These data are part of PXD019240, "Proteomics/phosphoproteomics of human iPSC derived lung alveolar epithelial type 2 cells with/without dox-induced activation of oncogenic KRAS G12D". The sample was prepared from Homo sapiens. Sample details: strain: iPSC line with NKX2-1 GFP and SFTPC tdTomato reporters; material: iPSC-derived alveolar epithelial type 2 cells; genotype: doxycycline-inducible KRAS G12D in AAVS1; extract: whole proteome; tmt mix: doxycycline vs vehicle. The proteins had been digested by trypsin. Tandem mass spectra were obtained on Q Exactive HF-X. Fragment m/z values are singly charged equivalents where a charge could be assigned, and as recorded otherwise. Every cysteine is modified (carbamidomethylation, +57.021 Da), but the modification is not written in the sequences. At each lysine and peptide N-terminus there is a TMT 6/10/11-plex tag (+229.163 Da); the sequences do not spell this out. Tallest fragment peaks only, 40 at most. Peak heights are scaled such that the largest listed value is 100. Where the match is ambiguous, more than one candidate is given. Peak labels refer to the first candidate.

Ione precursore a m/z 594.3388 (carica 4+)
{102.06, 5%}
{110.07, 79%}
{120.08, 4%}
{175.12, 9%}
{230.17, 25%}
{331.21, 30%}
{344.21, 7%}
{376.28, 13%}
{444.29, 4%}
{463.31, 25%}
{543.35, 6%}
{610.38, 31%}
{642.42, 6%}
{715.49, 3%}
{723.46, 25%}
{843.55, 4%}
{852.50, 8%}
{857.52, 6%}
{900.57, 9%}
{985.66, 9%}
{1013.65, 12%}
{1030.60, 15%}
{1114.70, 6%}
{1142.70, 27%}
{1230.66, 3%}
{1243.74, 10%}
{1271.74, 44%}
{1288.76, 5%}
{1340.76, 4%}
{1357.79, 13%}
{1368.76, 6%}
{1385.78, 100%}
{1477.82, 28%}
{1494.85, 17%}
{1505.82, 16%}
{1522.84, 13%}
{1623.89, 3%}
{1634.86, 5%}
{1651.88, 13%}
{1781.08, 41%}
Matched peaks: 376.28 is y(1), 463.31 is y(2), 610.38 is y(3), 723.46 is y(4), 852.50 is y(5), 715.49 is b(2), 843.55 is b(3), 900.57 is b(4), 1013.65 is b(5), 1142.70 is b(6), 1271.74 is b(7), 1385.78 is b(8), 1522.84 is b(9), 1651.88 is b(10), 1368.76 is b(8)-NH3, 1505.82 is b(9)-NH3, 1634.86 is b(10)-NH3, 985.66 is a(5), 1114.70 is a(6), 1243.74 is a(7), 1357.79 is a(8), 1494.85 is a(9), 1623.89 is a(10), 102.06 is Imm-E, 110.07 is Imm-H, 120.08 is Imm-F, 230.17 is whole tag
Assignment: KQQGLEENHELFSK
How sure: 0.99
Elemental formula: C97[13C]12H175N24[15N]3O31; Theoretical neutral mass: 2373.3261 Da; Precursor error: -0.0 ppm; From protein: Isoform 1 of Gamma-adducin (ADD3, Q9UEY8-2); Organism: Homo sapiens